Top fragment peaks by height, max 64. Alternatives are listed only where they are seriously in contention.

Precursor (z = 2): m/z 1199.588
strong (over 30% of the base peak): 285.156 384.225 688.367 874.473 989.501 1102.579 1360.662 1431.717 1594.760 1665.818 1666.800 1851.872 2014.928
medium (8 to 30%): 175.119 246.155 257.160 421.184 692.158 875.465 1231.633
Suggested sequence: NGLVYWAYAEEIDSVNGTAVAR
Chance of being right: 0.99
Theoretical neutral mass: 2397.1601 Da
Share of listed intensity explained: 90%
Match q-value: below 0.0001
Organism: Caulobacter vibrioides
Observed mass: 2397.161 Da
Order not shown by the fragments: N1-L3, S14-V15, N16-V20
Peak annotations:
175.119,y1
246.155,y2
257.160,a3
285.156,b3
384.225,b4
421.184,YWA internal
688.367,y7
874.473,y9
989.501,y10
1102.579,y11
1231.633,y12
1360.662,y13
1431.717,y14
1594.760,y15
1665.818,y16
1851.872,y17
2014.928,y18

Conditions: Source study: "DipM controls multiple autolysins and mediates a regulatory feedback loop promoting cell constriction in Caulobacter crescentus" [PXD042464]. Sample organism: Caulobacter vibrioides. Cleavage enzyme: trypsin. How were the spectra acquired? On Q Exactive Plus, using HCD.